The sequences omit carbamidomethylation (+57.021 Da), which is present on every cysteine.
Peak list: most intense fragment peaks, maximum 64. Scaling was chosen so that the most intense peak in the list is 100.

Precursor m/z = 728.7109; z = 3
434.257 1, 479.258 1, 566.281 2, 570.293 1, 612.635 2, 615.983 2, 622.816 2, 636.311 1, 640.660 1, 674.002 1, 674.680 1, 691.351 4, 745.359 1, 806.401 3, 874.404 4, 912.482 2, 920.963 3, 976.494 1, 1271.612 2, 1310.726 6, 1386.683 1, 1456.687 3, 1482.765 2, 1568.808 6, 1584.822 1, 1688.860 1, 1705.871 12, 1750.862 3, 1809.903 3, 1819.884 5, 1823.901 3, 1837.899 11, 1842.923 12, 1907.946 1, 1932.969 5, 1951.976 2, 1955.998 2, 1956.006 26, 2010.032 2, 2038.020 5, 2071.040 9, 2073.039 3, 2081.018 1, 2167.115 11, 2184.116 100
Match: IDLHHEELREPLMHSLSK (prob. 99%)
Chemical formula: C95H154N28O29S
Calculated monoisotopic mass: 2183.1157 Da
Error: -2.2 ppm
Intensity explained: 79%
Residues the ladder does not order: L8-E10, P11-L12, M13-H14, L16-S17
Fragment assignments:
434.257	y4
479.258	b4
745.359	b6
874.404	b7
912.482	y8
1310.726	y11
1482.765	b12
1568.808	y13
1688.860	y14-NH3
1705.871	y14
1750.862	b14
1809.903	a15
1819.884	b15-H2O
1837.899	b15
1842.923	y15
1932.969	b16-H2O
1956.006	y16
2038.020	b17
2071.040	y17
2184.116	precursor

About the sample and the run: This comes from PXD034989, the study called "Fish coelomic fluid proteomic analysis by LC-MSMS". Digestion of the proteins employed trypsin. Mass spectrometer: timsTOF Pro.